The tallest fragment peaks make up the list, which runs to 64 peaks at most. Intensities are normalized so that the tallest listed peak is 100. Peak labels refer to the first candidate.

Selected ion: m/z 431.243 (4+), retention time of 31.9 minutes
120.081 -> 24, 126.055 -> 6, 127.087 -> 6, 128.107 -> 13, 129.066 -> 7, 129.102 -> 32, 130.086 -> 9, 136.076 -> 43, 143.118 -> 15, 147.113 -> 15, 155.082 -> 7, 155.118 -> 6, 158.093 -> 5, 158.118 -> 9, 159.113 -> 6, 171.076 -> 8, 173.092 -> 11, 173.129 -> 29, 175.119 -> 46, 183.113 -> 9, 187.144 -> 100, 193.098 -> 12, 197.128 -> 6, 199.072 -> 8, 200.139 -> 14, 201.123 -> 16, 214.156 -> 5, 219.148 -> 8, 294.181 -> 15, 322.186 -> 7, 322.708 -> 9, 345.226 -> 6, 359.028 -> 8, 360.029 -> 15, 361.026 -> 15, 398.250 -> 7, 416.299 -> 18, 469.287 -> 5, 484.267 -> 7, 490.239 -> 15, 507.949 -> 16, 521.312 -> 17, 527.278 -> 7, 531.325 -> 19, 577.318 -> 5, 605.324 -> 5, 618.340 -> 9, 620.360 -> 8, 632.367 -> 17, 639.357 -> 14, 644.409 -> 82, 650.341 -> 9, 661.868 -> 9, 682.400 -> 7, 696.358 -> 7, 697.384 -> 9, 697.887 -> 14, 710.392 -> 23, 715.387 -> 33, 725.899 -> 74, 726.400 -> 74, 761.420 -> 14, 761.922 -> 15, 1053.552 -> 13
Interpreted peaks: y1 +R = 175.119, y3 +WE = 490.239, y4 +K = 618.340, y5 +P = 715.387, y9 = 1053.552, y9++ = 527.278, y10++ +R = 605.324, y11++ +L = 661.868, y12++ +A = 697.384, y13++ +G = 725.899, y13+++ = 484.267, y14++ +A = 761.420, y14+++ = 507.949, b2 +VT = 201.123, y1-NH3 = 158.093, b2-H2O = 183.113, a2 = 173.129, int GALR = 398.250, y12++ iso1 = 697.887, y13++ iso1 = 726.400, y14++ iso1 = 761.922
Peptide: VTAGALRPSGPPKWER (confidence 99%)
Mods: none; Explained intensity: 39%; Stretches of unproven order: V1-T2, P8-P11, W14-E15

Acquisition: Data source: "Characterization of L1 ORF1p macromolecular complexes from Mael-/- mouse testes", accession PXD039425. The sample was taken from Mus musculus. The sample: strain: C57BL/6; material: testis extract; genotype: Mael knockout; time: 3 months of age; treatment: anti-ORF1p immunoprecipitation; extract: 300 mM KCl wash; rnase treatment: none. The peptides come from proteins digested with trypsin. Instrument = Q Exactive; fragmentation = HCD.